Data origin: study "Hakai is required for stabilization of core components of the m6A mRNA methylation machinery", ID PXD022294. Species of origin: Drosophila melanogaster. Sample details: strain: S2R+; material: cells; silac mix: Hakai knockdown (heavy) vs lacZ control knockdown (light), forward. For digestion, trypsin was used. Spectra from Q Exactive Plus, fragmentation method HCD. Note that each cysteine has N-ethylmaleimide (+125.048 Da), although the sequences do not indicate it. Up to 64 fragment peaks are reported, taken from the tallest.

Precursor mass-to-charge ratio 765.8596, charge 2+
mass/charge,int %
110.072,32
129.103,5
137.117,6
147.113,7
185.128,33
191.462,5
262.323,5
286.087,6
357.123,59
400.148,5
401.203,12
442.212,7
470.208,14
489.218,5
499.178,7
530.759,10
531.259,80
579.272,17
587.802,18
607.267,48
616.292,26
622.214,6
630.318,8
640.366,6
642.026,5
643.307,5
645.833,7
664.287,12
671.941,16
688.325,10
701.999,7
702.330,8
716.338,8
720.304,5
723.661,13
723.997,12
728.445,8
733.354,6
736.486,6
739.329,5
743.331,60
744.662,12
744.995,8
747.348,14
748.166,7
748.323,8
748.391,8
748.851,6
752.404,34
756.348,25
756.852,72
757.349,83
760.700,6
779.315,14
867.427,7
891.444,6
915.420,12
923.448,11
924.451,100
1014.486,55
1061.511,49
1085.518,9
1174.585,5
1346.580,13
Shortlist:
#1 CGAIHGDK[Label:13C(6)15N(2)]SQSER[Label:13C(6)15N(4)] (0.99)
Modifications: a heavy SILAC label on K8 and a heavy SILAC label on R13
Backbone bonds with an ion: 9 of 12
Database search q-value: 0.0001
Residues the ladder does not order: C1-G2, S9-Q10, S11-E12
Fragment ions: 185.128 (y_1), 401.203 (y_3), 616.292 (y_5), 752.404 (y_6), 867.427 (y_7), 924.451 (y_8), 1061.511 (y_9), 531.259 (y_9++), 1174.585 (y_10), 587.802 (y_10++), 286.087 (b_2), 357.123 (b_3), 470.208 (b_4), 607.267 (b_5), 664.287 (b_6), 779.315 (b_7), 915.420 (b_8), 1346.580 (b_12), 442.212 (a_4), 579.272 (a_5), 756.852 (precursor-H2O++), 757.349 (precursor-NH3++), 110.072 (imm(H))